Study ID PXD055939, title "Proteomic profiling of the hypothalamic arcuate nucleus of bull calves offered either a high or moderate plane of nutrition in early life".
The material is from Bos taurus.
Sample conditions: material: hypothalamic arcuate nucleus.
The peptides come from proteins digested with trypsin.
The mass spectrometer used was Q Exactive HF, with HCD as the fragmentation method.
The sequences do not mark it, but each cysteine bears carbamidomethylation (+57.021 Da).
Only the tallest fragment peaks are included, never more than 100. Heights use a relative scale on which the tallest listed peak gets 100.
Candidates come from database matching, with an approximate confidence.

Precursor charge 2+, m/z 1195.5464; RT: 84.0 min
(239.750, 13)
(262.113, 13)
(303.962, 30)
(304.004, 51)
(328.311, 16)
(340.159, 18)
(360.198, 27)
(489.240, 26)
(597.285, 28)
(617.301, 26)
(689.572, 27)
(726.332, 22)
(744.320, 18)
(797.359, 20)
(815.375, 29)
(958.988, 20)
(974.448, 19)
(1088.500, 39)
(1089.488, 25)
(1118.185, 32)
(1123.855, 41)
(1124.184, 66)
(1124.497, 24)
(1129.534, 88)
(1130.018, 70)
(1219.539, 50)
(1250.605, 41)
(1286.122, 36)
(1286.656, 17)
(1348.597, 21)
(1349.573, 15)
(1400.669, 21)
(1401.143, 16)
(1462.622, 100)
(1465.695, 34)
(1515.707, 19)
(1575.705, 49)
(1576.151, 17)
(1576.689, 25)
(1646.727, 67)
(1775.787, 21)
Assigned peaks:
  360.198 y3 +NAR
  489.240 y4 +E
  617.301 y5 +Q
  974.448 y8 +DEL
  1088.500 y9 +N
  1219.539 y10 +M
  1348.597 y11 +E
  1462.622 y12 +N
  1575.705 y13 +I
  1646.727 y14 +A
  1775.787 y15 +E
  815.375 b8
  597.285 b6-H2O
  726.332 b7-H2O
  797.359 b8-H2O
Possible sequences:
1. ETVGDLEAINEMNDELQENAR, probability 0.99
Modified residues: none
Molecular formula: C96H156N28O41S
Error: +3.3 ppm
Bonds covered: 11 of 20
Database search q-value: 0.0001
From protein: Dynactin subunit 1 (DCTN1, A0A3Q1LJA4)
Position in protein: 497-517
Taxon: Bos taurus
Residues the ladder does not order: E1-L6, D14-L16, N19-R21